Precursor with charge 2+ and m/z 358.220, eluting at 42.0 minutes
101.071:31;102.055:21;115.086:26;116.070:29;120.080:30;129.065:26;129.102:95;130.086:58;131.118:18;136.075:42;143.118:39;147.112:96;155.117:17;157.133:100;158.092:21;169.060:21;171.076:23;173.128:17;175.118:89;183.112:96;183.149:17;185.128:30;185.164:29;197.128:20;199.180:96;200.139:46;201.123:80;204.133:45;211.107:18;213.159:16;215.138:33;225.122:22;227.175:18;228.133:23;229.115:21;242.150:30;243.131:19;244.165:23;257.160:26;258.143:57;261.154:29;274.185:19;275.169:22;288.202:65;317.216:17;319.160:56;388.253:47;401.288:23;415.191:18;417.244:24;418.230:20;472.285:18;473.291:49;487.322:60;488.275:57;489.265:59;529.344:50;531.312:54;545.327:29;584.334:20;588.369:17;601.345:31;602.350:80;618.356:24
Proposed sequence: LVEVAGK 50%; else LIAP(+15.99)TGK 20%
Another sequence also explains some of the peaks.
Annotation, taking the likeliest candidate:
102.055 immonium E
129.102 y1-H2O+
130.086 y1-NH3+
147.112 y1+
185.164 a2+
204.133 y2+
213.159 b2+
257.160 y3-H2O+
258.143 y3-NH3+
275.169 y3+
584.334 y6-H2O+
602.350 y6+

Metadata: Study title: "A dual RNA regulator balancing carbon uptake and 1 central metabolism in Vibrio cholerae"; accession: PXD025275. The origin of the sample is Vibrio cholerae O1 biovar El Tor str. N16961. Experimental condition: material: cell lysate immunoprecipitate; genotype: wild type with empty vector control; treatment: anti-FLAG pull-down; medium: LB; time: mid-log phase. The enzyme used for digestion was trypsin. Acquisition details: instrument Q Exactive Plus, fragmentation HCD.